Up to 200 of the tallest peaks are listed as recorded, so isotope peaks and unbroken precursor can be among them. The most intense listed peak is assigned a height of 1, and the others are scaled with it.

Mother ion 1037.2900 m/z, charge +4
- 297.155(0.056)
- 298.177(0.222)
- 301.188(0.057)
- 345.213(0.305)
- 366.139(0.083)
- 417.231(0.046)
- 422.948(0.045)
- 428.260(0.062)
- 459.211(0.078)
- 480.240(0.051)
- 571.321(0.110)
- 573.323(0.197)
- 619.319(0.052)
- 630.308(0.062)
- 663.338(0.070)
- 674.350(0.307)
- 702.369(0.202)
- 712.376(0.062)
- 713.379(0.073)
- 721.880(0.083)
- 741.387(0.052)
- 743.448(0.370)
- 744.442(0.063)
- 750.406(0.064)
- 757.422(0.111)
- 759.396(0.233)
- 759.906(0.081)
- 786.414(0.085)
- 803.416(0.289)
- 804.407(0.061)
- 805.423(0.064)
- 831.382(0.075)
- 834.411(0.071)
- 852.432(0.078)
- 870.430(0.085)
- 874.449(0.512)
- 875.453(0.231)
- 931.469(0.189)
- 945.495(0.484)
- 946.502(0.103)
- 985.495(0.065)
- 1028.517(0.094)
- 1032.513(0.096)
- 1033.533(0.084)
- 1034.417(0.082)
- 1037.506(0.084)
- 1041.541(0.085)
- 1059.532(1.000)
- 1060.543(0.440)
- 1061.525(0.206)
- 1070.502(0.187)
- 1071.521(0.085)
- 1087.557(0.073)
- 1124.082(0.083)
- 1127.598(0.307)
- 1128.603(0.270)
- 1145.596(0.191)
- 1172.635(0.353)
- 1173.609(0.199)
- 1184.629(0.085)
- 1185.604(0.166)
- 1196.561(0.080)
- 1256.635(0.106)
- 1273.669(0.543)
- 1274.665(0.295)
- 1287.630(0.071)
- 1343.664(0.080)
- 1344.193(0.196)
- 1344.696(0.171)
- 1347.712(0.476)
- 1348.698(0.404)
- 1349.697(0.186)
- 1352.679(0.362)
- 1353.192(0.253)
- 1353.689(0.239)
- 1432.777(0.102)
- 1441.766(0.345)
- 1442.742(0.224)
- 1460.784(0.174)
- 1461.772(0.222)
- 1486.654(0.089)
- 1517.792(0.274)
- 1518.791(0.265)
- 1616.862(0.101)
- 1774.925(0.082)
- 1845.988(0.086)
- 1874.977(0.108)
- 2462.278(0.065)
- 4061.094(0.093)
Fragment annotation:
- b3-18, 298.177
- y3, 345.213
- b4, 417.231
- int TGLR, 428.260
- int TELD, 459.211
- y5, 573.323
- b13^2+, 674.350
- y6, 702.369
- y14-18^2+, 712.376
- b14-18^2+, 721.880
- b7, 743.448
- b15-18^2+, 750.406
- b15^2+, 759.396
- y7, 803.416
- y8, 874.449
- y8 13C, 875.453
- y9, 945.495
- y9 13C, 946.502
- y10-18, 1041.541
- y10, 1059.532
- y10 13C, 1060.543
- b11, 1127.598
- b11 13C, 1128.603
- y11, 1172.635
- y12-17, 1256.635
- y12, 1273.669
- y12 13C, 1274.665
- b26-18^2+, 1343.664
- b26-17^2+, 1344.193
- b26-17^2+ 13C, 1344.696
- b13, 1347.712
- y39^3+, 1348.698
- b26^2+, 1352.679
- b26^2+ 13C, 1353.192
- b26^2+ 13C2, 1353.689
- a14, 1432.777
- y14, 1441.766
- b14-18, 1442.742
- b14, 1460.784
- b15, 1517.792
- b15 13C, 1518.791
- b16, 1616.862
- b18, 1774.925
Interpretation: TTLTGLRPGTEYGIGVSAVKEDKESNPATINAATELDTPK as its M+1 isotope
Conf.: 85%
Lower-ranked matches: none
Modified residues: none | Calculated monoisotopic mass: 4144.1176 Da | Share of listed intensity explained: 71% | Bonds covered: 19 of 39 | Source protein: Tenascin (TNC, P24821) | Protein positions: 950-989 | Protein's organism: Homo sapiens

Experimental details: Organism of origin: Homo sapiens. Conditions of this sample: material: lymph node metastasis tissue; clinical group: metastatic melanoma; extract: tryptic peptides, SCX fractionated; method: nano-LC C18, Q Exactive top10 DDA; fraction: SCX fraction 500 mM KCl. The peptides come from proteins digested with trypsin. The fragments were produced by HCD.